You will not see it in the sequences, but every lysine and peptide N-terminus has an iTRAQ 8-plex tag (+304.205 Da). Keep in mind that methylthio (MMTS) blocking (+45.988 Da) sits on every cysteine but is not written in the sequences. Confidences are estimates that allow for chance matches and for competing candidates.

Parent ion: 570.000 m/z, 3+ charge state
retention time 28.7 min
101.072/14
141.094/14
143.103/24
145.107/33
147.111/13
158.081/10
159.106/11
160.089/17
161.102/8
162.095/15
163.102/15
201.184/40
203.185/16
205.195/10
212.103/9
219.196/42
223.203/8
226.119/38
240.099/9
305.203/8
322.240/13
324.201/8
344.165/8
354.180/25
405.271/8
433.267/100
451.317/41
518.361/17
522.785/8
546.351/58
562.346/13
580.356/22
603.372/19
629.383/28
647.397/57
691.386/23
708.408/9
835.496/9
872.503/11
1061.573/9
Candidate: QITPQQQEK (firm, 99%)
Mods: only the fixed ones; Formula: C60[13C]14H126N20[15N]2O23; Monoisotopic mass: 1706.9777 Da; Backbone bonds with an ion: 7 of 8; Protein: DNA-dependent protein kinase catalytic subunit (PRKDC, P78527); Position in protein: 1043-1051; Organism: Homo sapiens; Observed mass: 1706.978 Da; Residues the ladder does not order: P4-Q5
Fragment annotation: 451.317 y(1); 580.356 y(2); 708.408 y(3); 1061.573 y(6); 433.267 b(1); 546.351 b(2); 647.397 b(3); 872.503 b(5); 562.346 y(2)-H2O; 691.386 y(3)-NH3; 522.785 y(6)-NH3++; 629.383 b(3)-H2O; 405.271 a(1); 518.361 a(2)

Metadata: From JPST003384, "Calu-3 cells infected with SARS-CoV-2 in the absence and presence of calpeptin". In terms of species, the sample is from Homo sapiens. The sample: strain: Calu-3; material: cells. The protease used was trypsin. Analysis was carried out on TripleTOF 5600.